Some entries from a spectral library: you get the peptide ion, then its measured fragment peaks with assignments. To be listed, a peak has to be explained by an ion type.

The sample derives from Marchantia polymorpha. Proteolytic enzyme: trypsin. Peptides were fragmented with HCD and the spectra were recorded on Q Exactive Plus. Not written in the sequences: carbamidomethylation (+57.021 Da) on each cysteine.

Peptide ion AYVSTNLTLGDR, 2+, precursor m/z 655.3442
136.075 49 imm. Y
158.092 4 y1-NH3
173.055 27 internal-GD
175.119 33 y1
187.107 10 internal-VS
207.112 92 a2
215.139 6 internal-LT
235.107 97 b2
235.141 7 internal-YV-CO
263.138 6 internal-YV
334.175 10 b3
347.167 15 y3
436.236 4 y8-H2O^2
460.252 13 y4
561.299 29 y5
674.382 15 y6
788.424 23 y7
850.427 6 b8
889.472 26 y8
958.488 4 y9-H2O
959.474 5 y9-NH3
976.503 100 y9
1075.571 41 y10
Probability: 99%